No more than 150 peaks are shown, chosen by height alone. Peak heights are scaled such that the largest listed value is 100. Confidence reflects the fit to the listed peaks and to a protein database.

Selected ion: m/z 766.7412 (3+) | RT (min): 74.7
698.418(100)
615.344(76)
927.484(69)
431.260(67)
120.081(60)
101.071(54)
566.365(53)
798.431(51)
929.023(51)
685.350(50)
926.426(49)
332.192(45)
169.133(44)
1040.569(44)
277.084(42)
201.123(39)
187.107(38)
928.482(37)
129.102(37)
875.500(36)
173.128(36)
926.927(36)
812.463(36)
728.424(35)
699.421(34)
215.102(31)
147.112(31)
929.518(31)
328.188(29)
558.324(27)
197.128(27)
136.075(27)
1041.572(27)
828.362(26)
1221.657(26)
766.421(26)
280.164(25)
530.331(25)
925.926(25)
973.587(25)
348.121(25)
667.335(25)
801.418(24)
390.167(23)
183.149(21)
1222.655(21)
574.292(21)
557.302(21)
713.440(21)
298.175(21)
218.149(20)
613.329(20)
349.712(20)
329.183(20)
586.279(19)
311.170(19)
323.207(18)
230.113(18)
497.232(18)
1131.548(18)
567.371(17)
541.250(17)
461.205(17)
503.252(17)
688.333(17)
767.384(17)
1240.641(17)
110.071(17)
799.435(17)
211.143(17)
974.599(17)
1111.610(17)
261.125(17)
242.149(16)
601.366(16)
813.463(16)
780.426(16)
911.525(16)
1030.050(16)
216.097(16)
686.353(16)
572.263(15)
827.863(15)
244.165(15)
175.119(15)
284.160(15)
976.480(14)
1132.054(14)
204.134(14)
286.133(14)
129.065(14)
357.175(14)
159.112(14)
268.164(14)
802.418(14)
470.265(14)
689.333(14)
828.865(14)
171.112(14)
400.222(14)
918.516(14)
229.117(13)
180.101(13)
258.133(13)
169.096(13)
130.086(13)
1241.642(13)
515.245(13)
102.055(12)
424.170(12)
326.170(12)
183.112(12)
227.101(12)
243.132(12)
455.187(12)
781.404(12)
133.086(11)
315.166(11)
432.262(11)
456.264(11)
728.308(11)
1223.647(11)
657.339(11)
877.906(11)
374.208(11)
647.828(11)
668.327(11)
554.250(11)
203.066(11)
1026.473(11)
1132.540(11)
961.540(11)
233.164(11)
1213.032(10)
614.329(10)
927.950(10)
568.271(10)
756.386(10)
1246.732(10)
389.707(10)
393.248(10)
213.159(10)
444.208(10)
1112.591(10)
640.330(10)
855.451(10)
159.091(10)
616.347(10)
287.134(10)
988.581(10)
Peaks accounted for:
147.112: y1+
218.149: y2+
332.192: y3+
431.260: y4+
530.331: y5+
601.366: y6+
698.418: y7+
349.712: y7++
812.463: y8+
927.484: y9+
1040.569: y10+
1111.610: y11+
1240.641: y12+
201.123: b2+
329.183: b3+
400.222: b4+
515.245: b5+
586.279: b6+
685.350: b7+
798.431: b8+
911.525: b9+
129.102: y1-H2O+
130.086: y1-NH3+
315.166: y3-NH3+
183.112: b2-H2O+
311.170: b3-H2O+
497.232: b5-H2O+
568.271: b6-H2O+
667.335: b7-H2O+
668.327: b7-NH3+
780.426: b8-H2O+
781.404: b8-NH3+
173.128: a2+
268.164: int. PAV
287.134: int. SQA
348.121: int. M[+15.9949]EA
357.175: int. ADAV
374.208: int. LLM[+15.9949]
390.167: int. LM[+15.9949]E
461.205: int. LM[+15.9949]EA
503.252: int. LLM[+15.9949]E
101.071: Q immonium
102.055: E immonium
432.262: y4+ isotope
686.353: b7+ isotope
699.421: y7+ isotope
799.435: b8+ isotope
813.463: y8+ isotope
928.482: y9+ isotope
1041.572: y10+ isotope
1241.642: y12+ isotope
Top candidate: LSQADAVLLM[+15.9949]EALDNPAVVNAK (confidence 0.99)
Mods: oxidation on M10
Precursor mass error: +3.5 ppm
Bond coverage: 20 of 21
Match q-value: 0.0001
Protein match: DUF1778 domain-containing protein (VC_A0319, Q9K2J6)
Taxon: Vibrio cholerae
Precursor neutral mass: 2297.202 Da
Residues the ladder does not order: L1-S2

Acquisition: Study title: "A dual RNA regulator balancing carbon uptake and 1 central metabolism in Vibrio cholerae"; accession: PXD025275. The sample comes from Vibrio cholerae O1 biovar El Tor str. N16961. Recorded for this sample: material: cell lysate immunoprecipitate; genotype: wild type with SPA-tagged vcdP over-expression plasmid; treatment: anti-FLAG pull-down; medium: LB; time: mid-log phase. Enzymatic digestion was performed using trypsin. Setup: Q Exactive Plus, HCD.